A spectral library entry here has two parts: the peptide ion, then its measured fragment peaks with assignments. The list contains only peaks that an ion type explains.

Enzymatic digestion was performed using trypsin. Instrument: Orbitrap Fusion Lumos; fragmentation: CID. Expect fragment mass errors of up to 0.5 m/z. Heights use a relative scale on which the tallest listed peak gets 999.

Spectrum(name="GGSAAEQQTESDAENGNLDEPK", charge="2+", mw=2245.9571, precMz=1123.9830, ions={355.2: (129, "y3-H2O"), 455.0: (88, "b6-H2O"), 488.1: (128, "y4"), 601.2: (229, "b7 or y5"), 711.0: (96, "b8-H2O"), 729.0: (187, "b8"), 772.2: (350, "y7"), 812.2: (124, "b9-H2O"), 830.3: (112, "b9"), 886.4: (648, "y8"), 942.4: (93, "b10-NH3"), 959.2: (205, "b10"), 979.1: (95, "y18-H2O^2"), 987.7: (112, "y18^2"), 1015.3: (434, "y9"), 1028.5: (108, "b11-H2O"), 1086.4: (516, "y10"), 1143.3: (87, "b12-H2O"), 1161.4: (187, "b12"), 1201.4: (340, "y11"), 1214.4: (184, "b13-H2O"), 1232.5: (123, "b13"), 1288.7: (999, "y12"), 1343.6: (155, "b14-H2O"), 1361.5: (207, "b14"), 1417.6: (531, "y13"), 1475.6: (166, "b15"), 1518.6: (791, "y14"), 1629.6: (212, "b17-NH3 or y15-NH3"), 1646.5: (293, "b17 or y15"), 1757.7: (144, "y16-NH3"), 1759.7: (120, "b18"), 1774.7: (146, "y16"), 1874.8: (416, "b19"), 1985.9: (110, "b20-H2O")})
Certainty: firm, 99%

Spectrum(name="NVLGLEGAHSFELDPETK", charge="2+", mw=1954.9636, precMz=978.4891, ions={474.2: (498, "y4"), 814.1: (66, "y7-NH3"), 831.2: (84, "y7"), 862.9: (85, "y16-H2O^2"), 871.9: (347, "y16^2"), 891.2: (111, "b9"), 912.3: (197, "y17-H2O^2"), 921.6: (123, "y17^2"), 960.5: (680, "b10-H2O"), 1065.4: (100, "y9"), 1202.4: (240, "y10"), 1254.6: (103, "b12"), 1330.6: (154, "y12"), 1367.4: (135, "b13"), 1464.7: (86, "b14-H2O"), 1482.7: (999, "b14"), 1629.6: (109, "y15"), 1708.8: (85, "b16")})
Certainty: firm, 99%

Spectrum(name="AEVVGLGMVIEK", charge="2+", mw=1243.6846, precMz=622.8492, ions={300.1: (157, "b3"), 389.2: (155, "y3"), 399.1: (191, "b4"), 488.1: (113, "y4"), 522.7: (314, "y10^2"), 551.3: (119, "b6-H2O"), 569.1: (416, "b6"), 613.7: (999, "p-H2O^2"), 676.2: (693, "y6"), 757.2: (131, "b8"), 789.3: (157, "y7"), 846.2: (717, "y8"), 945.4: (393, "y9"), 969.2: (124, "b10"), 1044.4: (137, "y10"), 1098.3: (172, "b11")})
Certainty: firm, 99%